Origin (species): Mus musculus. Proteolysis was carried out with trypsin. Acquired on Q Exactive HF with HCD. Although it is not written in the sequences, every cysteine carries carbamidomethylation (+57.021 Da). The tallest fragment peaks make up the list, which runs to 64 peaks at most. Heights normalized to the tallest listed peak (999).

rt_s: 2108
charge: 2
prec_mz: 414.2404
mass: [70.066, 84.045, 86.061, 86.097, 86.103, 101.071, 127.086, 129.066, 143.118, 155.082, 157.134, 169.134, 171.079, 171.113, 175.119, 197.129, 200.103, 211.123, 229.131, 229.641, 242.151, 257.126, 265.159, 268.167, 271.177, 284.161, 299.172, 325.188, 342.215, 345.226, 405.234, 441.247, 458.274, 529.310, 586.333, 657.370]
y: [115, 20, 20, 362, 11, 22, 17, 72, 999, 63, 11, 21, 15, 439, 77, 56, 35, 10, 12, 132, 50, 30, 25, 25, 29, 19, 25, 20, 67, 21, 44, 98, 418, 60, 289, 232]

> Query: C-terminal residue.
R, arginine.

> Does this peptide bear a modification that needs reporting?
Yes, report oxidation on P6.

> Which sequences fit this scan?
GLAGAP(ox)GLR [0.90]

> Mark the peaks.
imm(P) (70.07); imm(L/I) (86.10); internal AG-CO (101.07); internal AG (129.07); a2 (143.12); internal P(ox)G (171.08); b2 (171.11); y1 (175.12); internal AGA (200.10); y4++ (229.64); b3 (242.15); y5++ (265.16); y2-NH3 (271.18); internal P(ox)GL (284.16); b4 (299.17); y3 (345.23); precursor-H2O++ (405.23); y4-NH3 (441.25); y4 (458.27); y5 (529.31); y6 (586.33); y7 (657.37)

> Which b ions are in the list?
b2, b3 and b4.

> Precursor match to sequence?
The calculated m/z is 414.2403, so the error is +0.2 ppm.

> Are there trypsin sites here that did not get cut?
There are none.

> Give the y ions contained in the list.
y1, y3, y4, y5, y6 and y7.